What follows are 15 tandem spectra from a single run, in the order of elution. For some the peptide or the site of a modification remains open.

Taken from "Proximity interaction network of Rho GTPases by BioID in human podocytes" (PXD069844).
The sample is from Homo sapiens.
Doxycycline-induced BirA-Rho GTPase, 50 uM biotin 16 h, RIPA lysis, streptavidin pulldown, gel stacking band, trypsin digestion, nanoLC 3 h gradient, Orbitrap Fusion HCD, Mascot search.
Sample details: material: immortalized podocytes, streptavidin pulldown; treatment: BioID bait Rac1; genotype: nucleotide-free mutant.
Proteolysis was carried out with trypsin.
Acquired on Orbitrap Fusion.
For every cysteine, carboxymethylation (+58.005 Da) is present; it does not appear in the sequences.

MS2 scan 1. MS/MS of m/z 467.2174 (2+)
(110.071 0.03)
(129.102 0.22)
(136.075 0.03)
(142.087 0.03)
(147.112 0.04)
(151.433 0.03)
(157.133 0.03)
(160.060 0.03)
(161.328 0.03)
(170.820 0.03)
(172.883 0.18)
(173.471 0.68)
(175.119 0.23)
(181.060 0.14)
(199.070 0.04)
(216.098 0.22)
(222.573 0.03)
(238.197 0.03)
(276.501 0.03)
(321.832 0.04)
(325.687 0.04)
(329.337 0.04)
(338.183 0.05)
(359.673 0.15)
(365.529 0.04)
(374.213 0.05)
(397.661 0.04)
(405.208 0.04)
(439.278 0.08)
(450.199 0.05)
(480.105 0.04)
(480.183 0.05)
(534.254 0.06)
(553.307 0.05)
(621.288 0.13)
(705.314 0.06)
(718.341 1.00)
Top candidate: SQPSETER
How sure: very high, 99%
Modifications: none; Molecular formula: C36H60N12O17
Annotated peaks:
y1: 175.119
y3: 405.208
y4: 534.254
y5: 621.288
y6: 718.341
y6^2: 359.673
b2: 216.098
b2-NH3: 199.070

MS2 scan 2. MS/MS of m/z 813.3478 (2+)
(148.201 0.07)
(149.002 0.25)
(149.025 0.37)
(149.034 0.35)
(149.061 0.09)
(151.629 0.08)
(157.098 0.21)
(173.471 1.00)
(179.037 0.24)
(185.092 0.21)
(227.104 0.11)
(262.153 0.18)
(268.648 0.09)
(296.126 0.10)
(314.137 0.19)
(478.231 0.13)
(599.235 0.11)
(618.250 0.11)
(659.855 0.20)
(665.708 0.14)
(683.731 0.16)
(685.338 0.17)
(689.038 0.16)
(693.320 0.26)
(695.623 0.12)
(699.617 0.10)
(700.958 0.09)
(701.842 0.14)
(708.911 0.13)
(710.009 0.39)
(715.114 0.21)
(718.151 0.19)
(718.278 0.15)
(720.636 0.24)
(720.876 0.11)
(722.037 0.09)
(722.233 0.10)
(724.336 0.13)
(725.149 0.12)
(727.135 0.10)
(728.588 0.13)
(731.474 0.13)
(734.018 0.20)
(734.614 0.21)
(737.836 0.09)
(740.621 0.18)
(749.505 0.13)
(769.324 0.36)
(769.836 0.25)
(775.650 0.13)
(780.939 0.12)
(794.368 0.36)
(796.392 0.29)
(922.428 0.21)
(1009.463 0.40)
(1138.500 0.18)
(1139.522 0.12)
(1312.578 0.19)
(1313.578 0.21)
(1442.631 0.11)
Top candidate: SPESSESQTSQSESR
How sure: very high, 99%
Modifications: none; Molecular formula: C61H100N20O32
Annotated peaks:
y2: 262.153
y4: 478.231
y6: 693.320
y7: 794.368
y8: 922.428
y9: 1009.463
y10: 1138.500
y12: 1312.578
y14^2: 769.836
b2: 185.092
b3: 314.137
b3-H2O: 296.126
b6-H2O: 599.235
a2: 157.098
y12 isotope: 1313.578

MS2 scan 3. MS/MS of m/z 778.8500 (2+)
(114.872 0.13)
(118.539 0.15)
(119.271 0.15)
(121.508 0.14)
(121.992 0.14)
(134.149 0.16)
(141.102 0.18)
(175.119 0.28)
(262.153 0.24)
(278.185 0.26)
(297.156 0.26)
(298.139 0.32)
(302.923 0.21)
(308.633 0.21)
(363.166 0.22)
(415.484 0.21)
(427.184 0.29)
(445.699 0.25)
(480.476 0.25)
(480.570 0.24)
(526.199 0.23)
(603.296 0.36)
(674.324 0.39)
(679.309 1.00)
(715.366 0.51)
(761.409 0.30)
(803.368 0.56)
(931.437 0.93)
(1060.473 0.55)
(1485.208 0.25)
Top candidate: AGAPAEEGAEAADNQR
How sure: very high, 99%
Modifications: none; Molecular formula: C61H97N21O27
Annotated peaks:
y1: 175.119
y5: 603.296
y6: 674.324
y7: 803.368
y9: 931.437
y10: 1060.473
y13^2: 679.309
b4: 297.156
internal-PAE: 298.139
internal-PAEE: 427.184

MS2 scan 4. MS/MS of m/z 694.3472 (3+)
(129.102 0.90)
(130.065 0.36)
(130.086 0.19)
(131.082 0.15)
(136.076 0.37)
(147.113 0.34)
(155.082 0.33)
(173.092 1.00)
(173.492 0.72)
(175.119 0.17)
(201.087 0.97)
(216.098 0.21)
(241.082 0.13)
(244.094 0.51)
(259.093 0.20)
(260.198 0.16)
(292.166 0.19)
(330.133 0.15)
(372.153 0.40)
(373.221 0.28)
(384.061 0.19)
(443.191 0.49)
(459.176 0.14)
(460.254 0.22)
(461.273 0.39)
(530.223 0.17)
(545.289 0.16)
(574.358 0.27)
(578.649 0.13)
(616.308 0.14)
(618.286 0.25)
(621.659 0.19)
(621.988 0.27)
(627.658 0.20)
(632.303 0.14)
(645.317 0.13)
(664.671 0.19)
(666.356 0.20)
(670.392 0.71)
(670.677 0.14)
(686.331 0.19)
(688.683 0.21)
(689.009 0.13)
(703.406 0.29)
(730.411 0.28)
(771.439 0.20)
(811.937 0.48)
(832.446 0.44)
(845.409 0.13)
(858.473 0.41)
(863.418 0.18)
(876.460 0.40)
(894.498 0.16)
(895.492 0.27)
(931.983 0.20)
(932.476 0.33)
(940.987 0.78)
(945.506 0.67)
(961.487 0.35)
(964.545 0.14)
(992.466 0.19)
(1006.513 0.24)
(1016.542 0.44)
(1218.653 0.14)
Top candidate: AEEEYKLEKEEEISNLK
How sure: very high, 99%
Modifications: none; Molecular formula: C90H145N21O35
Annotated peaks:
y1: 147.113
y2: 260.198
y4: 461.273
y5: 574.358
y6: 703.406
y7: 832.446
y8: 961.487
y9^2: 545.289
y11^2: 666.356
y12^2: 730.411
y13^2: 811.937
y14^2: 876.460
y15^2: 940.987
y15^3: 627.658
b2: 201.087
b3: 330.133
b4: 459.176
b7: 863.418
b8: 992.466
y1-H2O: 129.102
y1-NH3: 130.086
y15-H2O^2: 931.983
y15-NH3^2: 932.476
b7-H2O: 845.409
a2: 173.092
precursor-NH3^3: 688.683
internal-EE-H2O: 241.082
internal-EE: 259.093
internal-YK: 292.166
imm(Y): 136.076

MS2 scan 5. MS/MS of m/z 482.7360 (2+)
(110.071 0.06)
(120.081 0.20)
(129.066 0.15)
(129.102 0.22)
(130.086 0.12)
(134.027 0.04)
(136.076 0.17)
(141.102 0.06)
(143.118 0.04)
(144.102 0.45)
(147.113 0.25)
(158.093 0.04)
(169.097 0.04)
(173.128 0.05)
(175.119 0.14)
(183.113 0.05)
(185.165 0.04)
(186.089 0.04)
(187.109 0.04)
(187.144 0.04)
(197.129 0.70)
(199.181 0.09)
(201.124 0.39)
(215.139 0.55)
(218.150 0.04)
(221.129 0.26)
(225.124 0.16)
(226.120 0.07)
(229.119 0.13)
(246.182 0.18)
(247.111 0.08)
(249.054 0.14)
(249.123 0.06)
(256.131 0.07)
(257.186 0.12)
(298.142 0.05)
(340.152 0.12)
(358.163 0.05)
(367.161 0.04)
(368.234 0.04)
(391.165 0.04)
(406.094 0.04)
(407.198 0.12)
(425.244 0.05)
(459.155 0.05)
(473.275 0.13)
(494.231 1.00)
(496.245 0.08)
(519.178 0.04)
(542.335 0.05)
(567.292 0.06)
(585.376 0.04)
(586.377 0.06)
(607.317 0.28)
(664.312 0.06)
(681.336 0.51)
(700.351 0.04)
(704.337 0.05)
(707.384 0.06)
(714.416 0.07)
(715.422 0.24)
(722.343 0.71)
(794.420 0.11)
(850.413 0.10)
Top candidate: EIDISCVK
How sure: very high, 99%
Modifications: only the fixed ones; Molecular formula: C40H69N9O16S
Annotated peaks:
y1: 147.113
y2: 246.182
y3: 407.198
y4: 494.231
y5: 607.317
y6: 722.343
b3: 358.163
y1-H2O: 129.102
y1-NH3: 130.086
y6-H2O: 704.337
b2-H2O: 225.124
b3-H2O: 340.152
a2: 215.139

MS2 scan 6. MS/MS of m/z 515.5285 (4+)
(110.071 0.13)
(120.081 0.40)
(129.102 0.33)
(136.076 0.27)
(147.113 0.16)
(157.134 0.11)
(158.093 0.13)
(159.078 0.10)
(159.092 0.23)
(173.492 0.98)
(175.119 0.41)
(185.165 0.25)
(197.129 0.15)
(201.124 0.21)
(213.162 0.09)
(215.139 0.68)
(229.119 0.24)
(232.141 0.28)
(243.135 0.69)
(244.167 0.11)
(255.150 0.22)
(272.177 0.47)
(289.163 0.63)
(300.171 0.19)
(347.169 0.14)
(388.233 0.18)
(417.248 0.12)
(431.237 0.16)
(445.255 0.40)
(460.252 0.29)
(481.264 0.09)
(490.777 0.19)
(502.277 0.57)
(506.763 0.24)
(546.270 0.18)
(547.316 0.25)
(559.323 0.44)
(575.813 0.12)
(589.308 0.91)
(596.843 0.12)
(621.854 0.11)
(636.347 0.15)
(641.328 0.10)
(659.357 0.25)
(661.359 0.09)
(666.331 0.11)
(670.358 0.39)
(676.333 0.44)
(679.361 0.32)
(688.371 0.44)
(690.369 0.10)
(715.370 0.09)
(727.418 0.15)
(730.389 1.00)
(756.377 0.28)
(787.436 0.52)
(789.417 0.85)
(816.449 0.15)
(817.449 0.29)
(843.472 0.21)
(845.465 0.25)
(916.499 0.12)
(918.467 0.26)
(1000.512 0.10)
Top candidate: VRVEKDPELGFSISGGVGGR
How sure: very high, 99%
Modifications: none; Molecular formula: C89H147N27O29
Annotated peaks:
y1: 175.119
y2: 232.141
y3: 289.163
y4: 388.233
y5: 445.255
y6: 502.277
y7: 589.308
y9: 789.417
b6: 727.418
b12^2: 679.361
y1-NH3: 158.093
y15-H2O^2: 715.370
b2-NH3^2: 120.081
b12-H2O^2: 670.358

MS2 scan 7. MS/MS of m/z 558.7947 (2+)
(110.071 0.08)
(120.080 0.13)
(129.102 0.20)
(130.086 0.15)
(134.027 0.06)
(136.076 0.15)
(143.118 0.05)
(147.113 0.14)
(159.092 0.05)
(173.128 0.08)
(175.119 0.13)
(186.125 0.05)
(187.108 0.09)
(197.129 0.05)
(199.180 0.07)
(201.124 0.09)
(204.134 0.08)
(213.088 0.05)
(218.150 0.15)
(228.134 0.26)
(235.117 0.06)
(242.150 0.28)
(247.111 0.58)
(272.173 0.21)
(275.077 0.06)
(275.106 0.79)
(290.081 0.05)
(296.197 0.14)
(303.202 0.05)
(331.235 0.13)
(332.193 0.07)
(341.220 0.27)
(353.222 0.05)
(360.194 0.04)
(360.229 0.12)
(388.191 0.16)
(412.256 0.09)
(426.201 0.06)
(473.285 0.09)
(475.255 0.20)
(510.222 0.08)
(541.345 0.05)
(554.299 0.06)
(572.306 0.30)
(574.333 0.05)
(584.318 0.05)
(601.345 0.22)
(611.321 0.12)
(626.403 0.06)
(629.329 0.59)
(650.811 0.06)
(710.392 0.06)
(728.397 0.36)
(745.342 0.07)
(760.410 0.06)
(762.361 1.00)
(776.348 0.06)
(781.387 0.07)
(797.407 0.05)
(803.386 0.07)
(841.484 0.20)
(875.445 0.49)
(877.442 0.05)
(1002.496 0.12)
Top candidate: AGIICQLNAR
How sure: very high, 99%
Modifications: only the fixed ones; Molecular formula: C46H81N15O15S
Annotated peaks:
y1: 175.119
y4: 473.285
y5: 601.345
y6: 762.361
y7: 875.445
b3: 242.150
y5-NH3: 584.318
y6-NH3: 745.342
internal-IIC: 388.191

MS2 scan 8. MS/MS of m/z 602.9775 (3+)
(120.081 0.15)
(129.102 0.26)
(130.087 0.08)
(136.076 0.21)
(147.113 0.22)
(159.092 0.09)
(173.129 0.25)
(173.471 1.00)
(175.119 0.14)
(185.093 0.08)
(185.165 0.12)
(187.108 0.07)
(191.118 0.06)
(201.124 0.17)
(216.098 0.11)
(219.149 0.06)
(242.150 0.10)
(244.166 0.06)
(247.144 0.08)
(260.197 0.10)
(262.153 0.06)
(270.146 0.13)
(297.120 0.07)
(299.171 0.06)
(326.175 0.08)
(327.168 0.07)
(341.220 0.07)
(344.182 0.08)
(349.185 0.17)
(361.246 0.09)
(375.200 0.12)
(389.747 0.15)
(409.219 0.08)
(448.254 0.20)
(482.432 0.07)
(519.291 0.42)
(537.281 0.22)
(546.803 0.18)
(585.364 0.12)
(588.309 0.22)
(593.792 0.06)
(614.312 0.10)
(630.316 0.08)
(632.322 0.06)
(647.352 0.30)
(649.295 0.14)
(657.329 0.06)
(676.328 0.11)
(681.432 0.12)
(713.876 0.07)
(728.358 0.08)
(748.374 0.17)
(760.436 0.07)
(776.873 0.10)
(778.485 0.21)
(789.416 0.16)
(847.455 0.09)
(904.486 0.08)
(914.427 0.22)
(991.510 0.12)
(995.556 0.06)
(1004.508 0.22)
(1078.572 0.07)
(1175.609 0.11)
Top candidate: SSISGSLPSSGSLQAVSSR
How sure: very high, 99%
Modifications: none; Molecular formula: C73H127N23O30
Annotated peaks:
y1: 175.119
y2: 262.153
y3: 349.185
y4: 448.254
y5: 519.291
y6: 647.352
y7: 760.436
y9: 904.486
y10: 991.510
y12: 1175.609
y12^2: 588.309
b7: 632.322
y6-NH3: 630.316
b3-H2O: 270.146
b7-H2O: 614.312
internal-QAV: 299.171

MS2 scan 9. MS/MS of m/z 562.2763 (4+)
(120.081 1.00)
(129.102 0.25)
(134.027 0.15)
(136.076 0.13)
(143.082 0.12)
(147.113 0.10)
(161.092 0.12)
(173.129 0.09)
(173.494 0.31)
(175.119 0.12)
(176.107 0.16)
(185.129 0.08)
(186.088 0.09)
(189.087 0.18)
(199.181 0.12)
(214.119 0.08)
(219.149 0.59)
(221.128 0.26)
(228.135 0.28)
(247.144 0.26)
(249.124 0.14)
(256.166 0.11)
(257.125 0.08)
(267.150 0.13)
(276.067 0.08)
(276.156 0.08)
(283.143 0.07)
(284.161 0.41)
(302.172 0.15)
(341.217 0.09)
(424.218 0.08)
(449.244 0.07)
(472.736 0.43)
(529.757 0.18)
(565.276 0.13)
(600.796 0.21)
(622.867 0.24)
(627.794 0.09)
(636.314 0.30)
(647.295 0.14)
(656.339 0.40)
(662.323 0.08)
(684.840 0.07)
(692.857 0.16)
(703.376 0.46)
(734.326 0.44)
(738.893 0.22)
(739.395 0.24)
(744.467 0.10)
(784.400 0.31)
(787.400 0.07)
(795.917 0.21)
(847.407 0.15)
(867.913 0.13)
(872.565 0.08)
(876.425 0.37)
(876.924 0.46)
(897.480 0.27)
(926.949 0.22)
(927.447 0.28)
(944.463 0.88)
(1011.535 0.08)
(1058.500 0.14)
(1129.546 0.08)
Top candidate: VFFTCNACGESVKKIQVEK
How sure: very high, 99%
Modifications: only the fixed ones; Molecular formula: C98H156N24O32S2
Annotated peaks:
y1: 147.113
y2: 276.156
y6: 744.467
y7: 872.565
y11^2: 622.867
y12^2: 703.376
y13^2: 738.893
y14^2: 795.917
y15^2: 876.425
y16^2: 926.949
b2: 247.144
y1-H2O: 129.102
y14-NH3^2: 787.400
y15-NH3^2: 867.913
b16-H2O^2: 927.447
a2: 219.149
imm(F): 120.081
y13^2 isotope: 739.395
y15^2 isotope: 876.924
Likely co-fragmented peptide: TSILAAANPISGHYDR [z=3] - y1 175.119, b2 189.087, b3 302.172, y5 647.295, y6 734.326, y7 847.407, y8 944.463, y10 1129.546

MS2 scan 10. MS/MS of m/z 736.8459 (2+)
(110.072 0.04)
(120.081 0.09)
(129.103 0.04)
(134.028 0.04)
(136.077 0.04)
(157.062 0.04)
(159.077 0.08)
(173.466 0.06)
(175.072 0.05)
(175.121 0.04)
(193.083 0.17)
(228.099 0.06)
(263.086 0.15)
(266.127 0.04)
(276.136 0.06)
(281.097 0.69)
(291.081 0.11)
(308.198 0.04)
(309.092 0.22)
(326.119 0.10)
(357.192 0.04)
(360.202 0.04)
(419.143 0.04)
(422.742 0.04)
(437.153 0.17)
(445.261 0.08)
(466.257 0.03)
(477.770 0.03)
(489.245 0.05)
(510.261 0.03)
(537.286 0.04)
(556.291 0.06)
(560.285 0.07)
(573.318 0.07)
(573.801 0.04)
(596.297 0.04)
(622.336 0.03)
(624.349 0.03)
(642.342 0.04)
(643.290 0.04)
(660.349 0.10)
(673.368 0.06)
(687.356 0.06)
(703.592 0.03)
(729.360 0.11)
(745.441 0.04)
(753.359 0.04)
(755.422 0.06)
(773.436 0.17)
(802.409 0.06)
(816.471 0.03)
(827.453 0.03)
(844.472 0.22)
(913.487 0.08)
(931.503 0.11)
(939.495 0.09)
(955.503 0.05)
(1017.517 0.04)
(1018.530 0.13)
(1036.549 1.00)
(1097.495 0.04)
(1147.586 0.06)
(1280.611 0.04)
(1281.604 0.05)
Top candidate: CFQPPIHQSLASS
How sure: high, 90%
Modifications: only the fixed ones; Molecular formula: C64H97N17O21S
Annotated peaks:
y2: 193.083
y7: 729.360
y9: 939.495
y10: 1036.549
b2: 309.092
b3: 437.153
b11: 1280.611
y2-H2O: 175.072
y10-H2O: 1018.530
y10-NH3^2: 510.261
y11-NH3: 1147.586
y11-H2O^2: 573.801
b2-H2O: 291.081
b3-H2O: 419.143
a1: 134.028
a2: 281.097
internal-AS: 159.077
internal-HQ: 266.127
internal-FQ: 276.136
internal-PPI: 308.198
internal-PPIH: 445.261
internal-PPIHQ: 573.318
internal-PPIHQS: 660.349
imm(H): 110.072
imm(F): 120.081
b11 isotope: 1281.604

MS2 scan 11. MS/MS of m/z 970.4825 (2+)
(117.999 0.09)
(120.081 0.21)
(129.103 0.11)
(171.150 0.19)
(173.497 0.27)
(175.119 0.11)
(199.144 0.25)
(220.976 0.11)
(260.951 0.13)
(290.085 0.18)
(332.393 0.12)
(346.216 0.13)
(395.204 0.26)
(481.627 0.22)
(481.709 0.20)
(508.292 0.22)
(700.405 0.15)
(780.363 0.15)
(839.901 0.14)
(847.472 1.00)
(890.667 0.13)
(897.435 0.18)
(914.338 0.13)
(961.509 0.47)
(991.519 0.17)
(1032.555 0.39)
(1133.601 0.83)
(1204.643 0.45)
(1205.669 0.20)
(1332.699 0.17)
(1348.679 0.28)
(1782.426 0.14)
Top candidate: VVFTCQATANPEILGYR
How sure: very high, 99%
Modifications: only the fixed ones; Molecular formula: C86H134N22O27S
Annotated peaks:
y1: 175.119
y3: 395.204
y4: 508.292
y7: 847.472
y8: 961.509
y9: 1032.555
y10: 1133.601
y11: 1204.643
y12: 1332.699
b2: 199.144
b3: 346.216
a2: 171.150
internal-CQ: 290.085
imm(F): 120.081

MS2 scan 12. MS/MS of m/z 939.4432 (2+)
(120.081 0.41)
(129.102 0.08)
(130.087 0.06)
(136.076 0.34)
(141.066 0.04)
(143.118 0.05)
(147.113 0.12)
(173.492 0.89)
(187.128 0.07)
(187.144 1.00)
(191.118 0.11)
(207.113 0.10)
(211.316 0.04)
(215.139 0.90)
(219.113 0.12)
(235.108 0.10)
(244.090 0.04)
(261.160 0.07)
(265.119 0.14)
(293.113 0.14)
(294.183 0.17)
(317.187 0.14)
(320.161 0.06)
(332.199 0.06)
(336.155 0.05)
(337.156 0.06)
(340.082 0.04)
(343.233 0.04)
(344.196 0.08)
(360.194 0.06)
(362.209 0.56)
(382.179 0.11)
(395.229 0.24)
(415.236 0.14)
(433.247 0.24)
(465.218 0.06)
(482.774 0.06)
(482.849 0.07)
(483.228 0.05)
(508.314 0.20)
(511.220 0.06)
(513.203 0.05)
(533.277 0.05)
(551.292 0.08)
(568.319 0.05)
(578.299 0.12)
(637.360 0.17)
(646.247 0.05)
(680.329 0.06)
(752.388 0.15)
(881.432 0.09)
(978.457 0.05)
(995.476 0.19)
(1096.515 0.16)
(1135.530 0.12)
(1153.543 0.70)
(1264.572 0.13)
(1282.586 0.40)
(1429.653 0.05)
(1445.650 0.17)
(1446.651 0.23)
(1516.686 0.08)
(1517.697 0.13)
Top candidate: TLFAYEGTNEDELTFK
How sure: very high, 99%
Modifications: none; Molecular formula: C85H124N18O30
Annotated peaks:
y1: 147.113
y2: 294.183
y3: 395.229
y4: 508.314
y5: 637.360
y6: 752.388
y7: 881.432
y8: 995.476
y9: 1096.515
y10: 1153.543
y11: 1282.586
y12: 1445.650
y13: 1516.686
b2: 215.139
b3: 362.209
b4: 433.247
y1-H2O: 129.102
y1-NH3: 130.087
y8-NH3: 978.457
y10-H2O: 1135.530
y11-H2O: 1264.572
b3-H2O: 344.196
b4-H2O: 415.236
b5-H2O: 578.299
a2: 187.144
internal-FA-CO: 191.118
internal-AY-CO: 207.113
internal-FA: 219.113
internal-AY: 235.108
internal-LF: 261.160
internal-YE-CO: 265.119
internal-YE: 293.113
internal-LFA: 332.199
internal-FAY: 382.179
internal-FAYE: 511.220
imm(F): 120.081
imm(Y): 136.076
y12 isotope: 1446.651
y13 isotope: 1517.697

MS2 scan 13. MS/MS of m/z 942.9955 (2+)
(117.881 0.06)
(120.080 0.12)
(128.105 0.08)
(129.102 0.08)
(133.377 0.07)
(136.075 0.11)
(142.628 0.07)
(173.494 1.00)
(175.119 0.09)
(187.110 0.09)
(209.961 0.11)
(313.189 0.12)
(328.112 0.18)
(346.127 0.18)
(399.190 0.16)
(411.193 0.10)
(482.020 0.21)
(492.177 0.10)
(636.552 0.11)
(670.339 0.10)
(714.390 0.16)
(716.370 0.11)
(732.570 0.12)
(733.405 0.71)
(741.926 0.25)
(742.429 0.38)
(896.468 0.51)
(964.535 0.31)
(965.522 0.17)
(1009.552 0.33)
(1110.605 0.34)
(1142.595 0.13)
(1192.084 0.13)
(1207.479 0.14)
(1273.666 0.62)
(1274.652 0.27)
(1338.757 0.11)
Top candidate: LAQEGIYTLYPFINSR
How sure: high, 90%
Modifications: none; Molecular formula: C88H133N21O25
Annotated peaks:
y1: 175.119
y6: 733.405
y7: 896.468
y8: 1009.552
y9: 1110.605
y10: 1273.666
b3: 313.189
y6-NH3: 716.370
imm(F): 120.080
imm(Y): 136.075

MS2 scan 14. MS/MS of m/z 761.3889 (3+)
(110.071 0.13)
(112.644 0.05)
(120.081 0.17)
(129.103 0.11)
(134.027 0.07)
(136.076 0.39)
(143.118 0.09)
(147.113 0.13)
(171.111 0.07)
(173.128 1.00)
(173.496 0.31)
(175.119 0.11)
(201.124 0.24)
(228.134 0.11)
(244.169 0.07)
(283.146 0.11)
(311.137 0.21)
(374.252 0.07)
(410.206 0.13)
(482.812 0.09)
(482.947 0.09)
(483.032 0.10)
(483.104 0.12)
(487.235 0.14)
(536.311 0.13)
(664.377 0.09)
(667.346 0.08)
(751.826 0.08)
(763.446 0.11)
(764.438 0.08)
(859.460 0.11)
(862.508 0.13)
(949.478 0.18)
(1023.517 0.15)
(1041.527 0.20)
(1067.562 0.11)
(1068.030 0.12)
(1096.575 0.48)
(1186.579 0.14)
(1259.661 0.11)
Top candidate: SLSVYHPQLAYCVVQFLEK
How sure: high, 90%
Modifications: only the fixed ones; Molecular formula: C106H160N24O30S
Annotated peaks:
y1: 147.113
y4: 536.311
y5: 664.377
y6: 763.446
y7: 862.508
y8: 1023.517
y9: 1186.579
y17^2: 1041.527
b2: 201.124
b10: 1096.575
b11: 1259.661
y1-H2O: 129.103
a2: 173.128
internal-VQ: 228.134
internal-SVYH: 487.235
imm(H): 110.071
imm(F): 120.081
imm(Y): 136.076

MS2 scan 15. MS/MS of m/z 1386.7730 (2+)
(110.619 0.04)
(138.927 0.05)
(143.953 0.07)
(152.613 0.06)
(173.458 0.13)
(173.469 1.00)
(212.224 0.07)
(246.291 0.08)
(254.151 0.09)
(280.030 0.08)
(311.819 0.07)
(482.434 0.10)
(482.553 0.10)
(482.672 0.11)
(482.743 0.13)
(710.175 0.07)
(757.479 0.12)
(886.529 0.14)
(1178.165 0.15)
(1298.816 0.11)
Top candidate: AVTFPLGNAQSSTTVTVLVEPTVSLIK
How sure: low, 60%
Annotated peaks:
y7: 757.479
y8: 886.529
y12: 1298.816
b3-H2O: 254.151